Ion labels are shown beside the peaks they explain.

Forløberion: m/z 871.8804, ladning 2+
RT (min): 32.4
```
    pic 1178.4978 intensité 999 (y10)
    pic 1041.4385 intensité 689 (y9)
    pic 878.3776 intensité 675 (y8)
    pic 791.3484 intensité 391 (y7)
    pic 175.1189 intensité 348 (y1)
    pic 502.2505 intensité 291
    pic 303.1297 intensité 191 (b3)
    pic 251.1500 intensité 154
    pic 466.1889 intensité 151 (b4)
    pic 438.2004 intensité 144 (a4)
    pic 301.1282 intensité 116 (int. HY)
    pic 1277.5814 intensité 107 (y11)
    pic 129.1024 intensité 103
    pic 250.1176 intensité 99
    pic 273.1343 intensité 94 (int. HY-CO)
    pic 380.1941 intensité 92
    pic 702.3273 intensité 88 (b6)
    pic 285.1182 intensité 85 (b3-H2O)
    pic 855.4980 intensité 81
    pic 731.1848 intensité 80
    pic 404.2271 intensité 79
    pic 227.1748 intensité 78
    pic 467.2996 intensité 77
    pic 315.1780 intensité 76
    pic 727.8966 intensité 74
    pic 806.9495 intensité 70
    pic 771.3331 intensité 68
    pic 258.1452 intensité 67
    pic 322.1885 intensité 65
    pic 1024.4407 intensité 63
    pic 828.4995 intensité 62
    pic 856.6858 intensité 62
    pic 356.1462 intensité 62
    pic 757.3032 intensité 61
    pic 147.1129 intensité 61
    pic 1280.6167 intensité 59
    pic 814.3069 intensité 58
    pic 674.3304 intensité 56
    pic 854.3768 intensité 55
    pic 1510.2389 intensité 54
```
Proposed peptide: STNYVHYSPSC[Carbamidomethyl]GSQR, probability 99%
Modifications: carbamidomethylation on C11
Chemical formula: C72H107N23O26S
Monoisotopic mass: 1741.7478 Da
Explained intensity: 65%
Backbone bonds with an ion: 7 of 14
From protein: SBF2 domain-containing protein (A0A3Q0KMZ7)
Protein positions: 144-158
Measured neutral mass: 1741.746 Da
Residues the ladder does not order: S1-N3, P9-Q14

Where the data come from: Species sampled: Schistosoma mansoni. Protease: trypsin.